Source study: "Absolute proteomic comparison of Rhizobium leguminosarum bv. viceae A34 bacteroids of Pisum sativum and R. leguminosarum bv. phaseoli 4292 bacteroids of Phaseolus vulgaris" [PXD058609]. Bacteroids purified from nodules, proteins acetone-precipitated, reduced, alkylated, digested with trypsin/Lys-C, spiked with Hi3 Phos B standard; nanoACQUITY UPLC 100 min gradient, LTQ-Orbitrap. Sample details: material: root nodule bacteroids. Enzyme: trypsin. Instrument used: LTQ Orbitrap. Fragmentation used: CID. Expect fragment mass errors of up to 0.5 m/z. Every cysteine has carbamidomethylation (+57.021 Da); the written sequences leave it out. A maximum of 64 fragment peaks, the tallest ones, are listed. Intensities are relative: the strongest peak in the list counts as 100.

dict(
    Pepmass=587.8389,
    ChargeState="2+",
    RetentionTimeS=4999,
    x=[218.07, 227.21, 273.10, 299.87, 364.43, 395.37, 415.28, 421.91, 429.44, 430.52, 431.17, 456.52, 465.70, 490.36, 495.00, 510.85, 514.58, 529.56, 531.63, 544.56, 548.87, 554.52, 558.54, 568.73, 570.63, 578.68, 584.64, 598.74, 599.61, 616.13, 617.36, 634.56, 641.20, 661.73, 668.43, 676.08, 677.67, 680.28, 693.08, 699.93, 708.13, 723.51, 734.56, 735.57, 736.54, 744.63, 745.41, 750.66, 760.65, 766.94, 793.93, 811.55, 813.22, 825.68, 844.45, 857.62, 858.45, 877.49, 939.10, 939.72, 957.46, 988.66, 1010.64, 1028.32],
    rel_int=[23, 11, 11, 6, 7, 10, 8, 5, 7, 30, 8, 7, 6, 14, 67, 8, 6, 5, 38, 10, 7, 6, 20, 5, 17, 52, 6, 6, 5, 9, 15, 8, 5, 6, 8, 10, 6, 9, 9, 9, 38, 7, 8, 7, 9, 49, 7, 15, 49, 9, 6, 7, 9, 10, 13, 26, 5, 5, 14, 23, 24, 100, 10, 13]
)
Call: SVMIWQVLAK
Estimated probability: 0.99
PTMs: none
Calculated monoisotopic mass: 1173.6580 Da
Precursor error: +4.5 ppm
Intensity explained: 50%
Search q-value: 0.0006
Precursor neutral mass: 1173.663 Da
Fragment assignments: 218.07 is y2, 429.44 is y7 2+, 430.52 is y4, 431.17 is b4, 495.00 is y8 2+, 544.56 is y9 2+, 558.54 is y5, 578.68 is prec-H2O 2+, 617.36 is b5, 744.63 is y6, 844.45 is b7, 857.62 is y7, 858.45 is y7 isotope, 939.72 is b8-H2O, 957.46 is b8, 988.66 is y8, 1010.64 is b9-H2O